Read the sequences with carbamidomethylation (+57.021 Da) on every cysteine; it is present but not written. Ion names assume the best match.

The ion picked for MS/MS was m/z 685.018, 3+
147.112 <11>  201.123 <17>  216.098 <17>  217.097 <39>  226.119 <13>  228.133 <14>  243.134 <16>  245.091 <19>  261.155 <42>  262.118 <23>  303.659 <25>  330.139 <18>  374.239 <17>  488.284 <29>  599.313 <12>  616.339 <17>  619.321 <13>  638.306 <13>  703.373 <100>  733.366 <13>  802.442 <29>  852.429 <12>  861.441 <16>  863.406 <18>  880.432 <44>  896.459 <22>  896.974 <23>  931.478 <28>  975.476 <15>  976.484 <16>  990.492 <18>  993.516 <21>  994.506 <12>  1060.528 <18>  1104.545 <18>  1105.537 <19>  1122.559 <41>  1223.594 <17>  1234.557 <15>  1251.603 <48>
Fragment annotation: [(703.373, "y6"), (1251.603, "b10"), (880.432, "b7"), (261.155, "y2"), (1122.559, "b9"), (802.442, "y7"), (488.284, "y4"), (931.478, "y8"), (262.118, "b2"), (896.459, "y15++"), (993.516, "b8"), (1105.537, "b9-NH3"), (245.091, "b2-NH3"), (863.406, "b7-NH3"), (1060.528, "y9"), (330.139, "int SQN"), (1104.545, "b9-H2O"), (216.098, "int SQ"), (374.239, "y3"), (616.339, "y5"), (243.134, "int IE"), (976.484, "b8-NH3"), (228.133, "int NL"), (638.306, "b5"), (599.313, "y5-NH3"), (147.112, "y1")]
First choice: FNGYRIELEEVSQNLNK
ID confidence: very high
Elemental formula: C90H141N25O30 | Theoretical neutral mass: 2052.0276 Da | Share of listed intensity explained: 73% | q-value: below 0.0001 | Protein match: D-alanine--D-alanyl carrier protein ligase (dltA, Q53526) | Location: 411-427 | Measured neutral mass: 2052.032 Da

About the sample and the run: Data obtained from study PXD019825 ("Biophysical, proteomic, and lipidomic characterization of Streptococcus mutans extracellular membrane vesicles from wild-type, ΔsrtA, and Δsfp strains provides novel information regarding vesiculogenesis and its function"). Taxonomy: Streptococcus mutans serotype C. Recorded for this sample: material: cytoplasmic membrane; medium: Terleckyj defined medium; genotype: wild type. The sample was digested using trypsin. Spectrometer: Q Exactive HF.